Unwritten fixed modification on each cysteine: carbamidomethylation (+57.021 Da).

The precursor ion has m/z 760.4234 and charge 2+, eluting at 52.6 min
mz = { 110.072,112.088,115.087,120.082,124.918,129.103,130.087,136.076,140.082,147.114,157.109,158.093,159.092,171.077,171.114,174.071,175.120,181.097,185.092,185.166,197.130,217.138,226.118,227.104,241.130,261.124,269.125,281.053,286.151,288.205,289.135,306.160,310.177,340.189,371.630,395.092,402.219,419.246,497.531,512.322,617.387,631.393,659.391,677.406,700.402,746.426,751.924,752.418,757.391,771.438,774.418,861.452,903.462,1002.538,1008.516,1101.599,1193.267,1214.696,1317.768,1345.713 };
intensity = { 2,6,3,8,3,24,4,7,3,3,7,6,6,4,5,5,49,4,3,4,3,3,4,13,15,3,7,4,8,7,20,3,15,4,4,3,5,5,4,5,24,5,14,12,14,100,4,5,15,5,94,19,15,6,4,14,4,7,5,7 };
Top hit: RELLFN[Deamidated]EVVIMR - 99%
Mods: deamidation on N6
Error: +6.2 ppm
Residues whose order the peaks leave open: R1-E2
Peak assignments:
175.120 → y1
306.160 → y2
419.246 → y3
617.387 → y5
746.426 → y6
861.452 → y7
1008.516 → y8
286.151 → b2
512.322 → b4
659.391 → b5
774.418 → b6
903.462 → b7
1002.538 → b8
1101.599 → b9
1214.696 → b10
1345.713 → b11
157.109 → y1-18
158.093 → y1-17
289.135 → y2-17
402.219 → y3-17
269.125 → b2-17
757.391 → b6-17
631.393 → a5
112.088 → immonium R-17
120.082 → immonium F

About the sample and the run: Sampled organism(s): Homo sapiens. The digesting enzyme was trypsin. Fragmentation mode: HCD.